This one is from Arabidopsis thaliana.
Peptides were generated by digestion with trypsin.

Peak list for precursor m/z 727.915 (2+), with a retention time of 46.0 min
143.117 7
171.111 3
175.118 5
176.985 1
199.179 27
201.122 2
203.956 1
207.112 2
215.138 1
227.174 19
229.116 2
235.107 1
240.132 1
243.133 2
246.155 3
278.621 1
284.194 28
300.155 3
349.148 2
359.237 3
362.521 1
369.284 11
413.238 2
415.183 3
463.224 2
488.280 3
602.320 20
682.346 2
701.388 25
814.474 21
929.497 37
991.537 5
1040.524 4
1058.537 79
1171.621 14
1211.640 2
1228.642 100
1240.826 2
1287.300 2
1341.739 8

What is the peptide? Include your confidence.
ILGIEDLVNEIAR, 0.99

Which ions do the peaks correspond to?
- int. LG-CO, 143.117
- int. LG, 171.111
- y1, 175.118
- a2, 199.179
- int. DL-CO, 201.122
- int. IE-CO, 215.138
- b2, 227.174
- int. DL, 229.116
- int. IE, 243.133
- y2, 246.155
- b3, 284.194
- int. GIE, 300.155
- y3, 359.237
- int. LGIE, 413.238
- y4, 488.280
- y5, 602.320
- y6, 701.388
- y7, 814.474
- y8, 929.497
- y9-H2O, 1040.524
- y9, 1058.537
- y10, 1171.621
- y11, 1228.642
- y12, 1341.739